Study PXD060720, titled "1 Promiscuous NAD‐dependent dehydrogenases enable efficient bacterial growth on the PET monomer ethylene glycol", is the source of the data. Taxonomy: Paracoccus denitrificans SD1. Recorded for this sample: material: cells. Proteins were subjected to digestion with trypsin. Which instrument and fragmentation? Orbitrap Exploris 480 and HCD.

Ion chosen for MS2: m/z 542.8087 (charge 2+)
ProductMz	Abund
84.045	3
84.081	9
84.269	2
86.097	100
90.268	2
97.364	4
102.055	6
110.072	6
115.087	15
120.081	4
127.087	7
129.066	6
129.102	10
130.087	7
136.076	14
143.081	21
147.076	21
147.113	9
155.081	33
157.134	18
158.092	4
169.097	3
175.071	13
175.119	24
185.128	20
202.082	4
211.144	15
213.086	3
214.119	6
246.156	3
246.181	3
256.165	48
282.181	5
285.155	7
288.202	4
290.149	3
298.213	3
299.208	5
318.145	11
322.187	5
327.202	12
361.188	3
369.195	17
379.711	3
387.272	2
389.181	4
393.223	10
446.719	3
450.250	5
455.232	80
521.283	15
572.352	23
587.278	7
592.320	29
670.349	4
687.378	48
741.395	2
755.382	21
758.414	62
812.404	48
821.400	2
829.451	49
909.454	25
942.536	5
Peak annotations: 175.119 [y1 +R], 288.202 [y2 +I], 687.378 [y7], 285.155 [b4], 670.349 [y7-NH3], 158.092 [a3], 84.045 [imm. E-H2O], 86.097 [imm. L/I], 102.055 [imm. E]
Rank 1: GGAVIEAAAGIR
Confidence in the match: 40%
Apparently also in the isolation window: SSPGYAQAFR (2+, m/z 542.26): 175.071 [b2], 322.187 [y2], 393.223 [y3], 521.283 [y4], 592.320 [y5], 755.382 [y6], 812.404 [y7], 909.454 [y8]